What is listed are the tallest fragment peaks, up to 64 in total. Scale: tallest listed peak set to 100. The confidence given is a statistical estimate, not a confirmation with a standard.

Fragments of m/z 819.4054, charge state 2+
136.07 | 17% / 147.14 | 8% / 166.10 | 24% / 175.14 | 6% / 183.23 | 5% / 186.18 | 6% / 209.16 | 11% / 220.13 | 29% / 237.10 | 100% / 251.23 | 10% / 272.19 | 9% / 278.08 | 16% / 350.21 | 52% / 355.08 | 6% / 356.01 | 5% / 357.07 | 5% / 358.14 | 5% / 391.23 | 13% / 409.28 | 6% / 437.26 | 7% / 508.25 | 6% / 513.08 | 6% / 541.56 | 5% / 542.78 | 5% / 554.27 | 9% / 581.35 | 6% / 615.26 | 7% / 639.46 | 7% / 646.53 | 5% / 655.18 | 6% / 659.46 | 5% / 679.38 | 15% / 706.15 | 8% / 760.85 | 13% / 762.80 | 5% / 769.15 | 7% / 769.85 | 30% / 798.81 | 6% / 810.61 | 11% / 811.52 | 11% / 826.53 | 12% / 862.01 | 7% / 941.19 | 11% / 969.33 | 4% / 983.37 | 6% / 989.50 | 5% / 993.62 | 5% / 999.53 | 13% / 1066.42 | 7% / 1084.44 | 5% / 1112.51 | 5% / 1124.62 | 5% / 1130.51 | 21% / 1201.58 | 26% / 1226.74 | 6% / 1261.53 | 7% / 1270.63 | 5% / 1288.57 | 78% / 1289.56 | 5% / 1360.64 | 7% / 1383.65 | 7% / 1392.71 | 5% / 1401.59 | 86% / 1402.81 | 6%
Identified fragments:
m/z 237.10: b2
m/z 1401.59: y12
m/z 1288.57: y11
m/z 350.21: b3
m/z 769.85: y13^2
m/z 220.13: b2-NH3
m/z 1201.58: y10
m/z 1130.51: y9
m/z 136.07: imm. Y
m/z 278.08: y2
m/z 999.53: y8
m/z 391.23: y3
m/z 760.85: y13-H2O^2
m/z 810.61: precursor-H2O^2
m/z 209.16: a2
m/z 554.27: y4
m/z 147.14: y1
m/z 639.46: b6
m/z 1066.42: b10-H2O
m/z 1383.65: y12-H2O
m/z 1360.64: b12
m/z 437.26: b4
m/z 983.37: b9
m/z 409.28: a4
m/z 508.25: b5
m/z 1270.63: y11-H2O
m/z 1084.44: b10
m/z 1289.56: y11+i
m/z 1112.51: y9-H2O
Likeliest peptide: VHLSAMTENTYLMK, 0.99
Chemical formula: C71H116N18O22S2; Calculated mass: 1636.7953 Da; Bond coverage: 11 of 13; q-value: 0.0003; From protein: Vitellogenin 5 precursor (vtg5, A0A8M1N6R0); Protein positions: 58-71; Order taken from the database: T7-N9

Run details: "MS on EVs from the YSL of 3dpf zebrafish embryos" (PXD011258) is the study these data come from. Sample organism: Danio rerio. Experimental condition: material: extracellular vesicles. Enzyme: trypsin. MS2 spectra: HCD, acquired on LTQ Orbitrap. Low-resolution MS/MS; allow 0.5 m/z on fragment masses.